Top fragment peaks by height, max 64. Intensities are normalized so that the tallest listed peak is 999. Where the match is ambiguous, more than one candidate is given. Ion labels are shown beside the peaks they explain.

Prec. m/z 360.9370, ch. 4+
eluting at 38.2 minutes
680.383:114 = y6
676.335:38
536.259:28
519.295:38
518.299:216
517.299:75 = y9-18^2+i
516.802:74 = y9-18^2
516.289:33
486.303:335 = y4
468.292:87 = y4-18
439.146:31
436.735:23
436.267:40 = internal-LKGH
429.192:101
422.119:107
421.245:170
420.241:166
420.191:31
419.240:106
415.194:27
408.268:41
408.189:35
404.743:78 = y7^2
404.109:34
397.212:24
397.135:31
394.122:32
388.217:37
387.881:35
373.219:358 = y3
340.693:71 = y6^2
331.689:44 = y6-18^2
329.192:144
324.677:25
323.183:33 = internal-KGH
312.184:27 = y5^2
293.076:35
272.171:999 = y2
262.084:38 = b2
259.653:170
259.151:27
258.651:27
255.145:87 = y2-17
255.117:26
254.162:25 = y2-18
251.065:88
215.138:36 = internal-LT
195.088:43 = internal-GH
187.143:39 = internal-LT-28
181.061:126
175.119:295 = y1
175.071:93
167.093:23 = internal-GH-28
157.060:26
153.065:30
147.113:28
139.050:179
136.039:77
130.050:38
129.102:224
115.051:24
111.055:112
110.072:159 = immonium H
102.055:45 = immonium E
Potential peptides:
1) NM[Oxidation]EELKGHLTPR, probability 99%
Formula: C60H101N19O20S; Theoretical neutral mass: 1439.7191 Da; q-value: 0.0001; Order taken from the database: N1-M2, E3-L5

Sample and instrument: The digest was prepared with trypsin. The measurements were made on Q Exactive Plus.